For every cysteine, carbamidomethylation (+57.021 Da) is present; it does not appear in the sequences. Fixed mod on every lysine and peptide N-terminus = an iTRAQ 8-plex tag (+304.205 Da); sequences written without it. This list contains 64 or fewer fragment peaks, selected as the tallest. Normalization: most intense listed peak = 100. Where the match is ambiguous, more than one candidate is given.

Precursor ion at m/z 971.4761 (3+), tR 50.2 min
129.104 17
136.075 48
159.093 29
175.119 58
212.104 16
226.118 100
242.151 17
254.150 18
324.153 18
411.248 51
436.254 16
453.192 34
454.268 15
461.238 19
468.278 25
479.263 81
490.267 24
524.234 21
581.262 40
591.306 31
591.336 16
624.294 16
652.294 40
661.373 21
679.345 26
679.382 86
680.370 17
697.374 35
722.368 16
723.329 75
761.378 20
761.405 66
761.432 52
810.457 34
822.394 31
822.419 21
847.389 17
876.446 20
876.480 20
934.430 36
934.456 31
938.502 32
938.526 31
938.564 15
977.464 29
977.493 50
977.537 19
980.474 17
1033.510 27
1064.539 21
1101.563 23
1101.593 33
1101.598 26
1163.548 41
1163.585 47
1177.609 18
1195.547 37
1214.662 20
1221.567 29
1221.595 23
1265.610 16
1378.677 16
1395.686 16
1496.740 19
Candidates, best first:
  YTQLQYIGEGAYGMVSSAYDHVR, very strong, 99%
PTMs: only the fixed ones; Theoretical neutral mass: 2911.4117 Da; Precursor mass error: -1.8 ppm; Share of listed intensity explained: 29%; Bond coverage: 12 of 22; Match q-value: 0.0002; Protein's organism: Felis catus; Stretches of unproven order: T2-Q3, G8-Y12, G13-M14, S17-D20, H21-V22
Peak labels: Y immonium at 136.075; y1+ at 175.119; y3+ at 411.248; b1+ at 468.278; b3-H2O+ at 679.382; b3+ at 697.374; b4+ at 810.457; y7+ at 847.389; y8+ at 934.430; b5+ at 938.526; y9+ at 1033.510; b6+ at 1101.593; y21-H2O++ at 1163.548; b7+ at 1214.662; y11+ at 1221.567

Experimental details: The sample is from Felis catus. The enzyme used for digestion was trypsin. Instrument = TripleTOF 5600.